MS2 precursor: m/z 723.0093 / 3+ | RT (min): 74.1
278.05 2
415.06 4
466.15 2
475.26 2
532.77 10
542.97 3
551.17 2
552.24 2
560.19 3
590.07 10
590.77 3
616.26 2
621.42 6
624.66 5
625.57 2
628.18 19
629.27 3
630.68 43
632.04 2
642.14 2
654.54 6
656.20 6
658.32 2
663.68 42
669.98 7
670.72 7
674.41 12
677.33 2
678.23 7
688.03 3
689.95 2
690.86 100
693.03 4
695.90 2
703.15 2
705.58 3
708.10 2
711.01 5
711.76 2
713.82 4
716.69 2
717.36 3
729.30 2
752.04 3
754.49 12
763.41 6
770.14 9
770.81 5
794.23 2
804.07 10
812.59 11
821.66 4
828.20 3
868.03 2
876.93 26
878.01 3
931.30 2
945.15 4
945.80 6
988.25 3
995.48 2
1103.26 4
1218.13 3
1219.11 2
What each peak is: 415.06: y3, 729.30: y6, 828.20: y7, 988.25: y8, 1103.26: y9, 678.23: y11^2+, 770.14: y13^2+, 628.18: b4, 475.26: b7^2+, 532.77: b8^2+, 763.41: b12^2+, 876.93: b14^2+, 630.68: b15^3+, 663.68: b16^3+, 754.49: b12-H2O^2+, 804.07: b13-H2O^2+, 590.07: y15^3+ or b9^2+, 812.59: b6 or b13^2+, 629.27: b4 13C
Sequences that fit: {"[TMT6plex]-LGVEPSHDDC[Carbamidomethyl]VSVQHVC[Carbamidomethyl]": 0.99}
Molecular formula: C87[13C]4H144N25[15N]O31S2; Calculated monoisotopic mass: 2166.0037 Da; Explained intensity: 48%; Bond coverage: 11 of 16; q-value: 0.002; Protein: Hexokinase-1 (Hk1, P17710); Protein positions: 415-431; Order not shown by the fragments: L1-E4, P5-S6, V13-Q14

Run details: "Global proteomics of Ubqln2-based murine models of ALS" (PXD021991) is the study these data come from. The study's record names Homo sapiens and Mus musculus. Sample conditions: material: hippocampus; tmt channels: Ubqln2 knockout and wild type littermates mixed; method: TMT10-plex SPS-MS3, Orbitrap Fusion; fraction: 9. Digestion was done with trypsin. Precursor fragmentation: CID. Fragment m/z values are accurate only to about 0.5.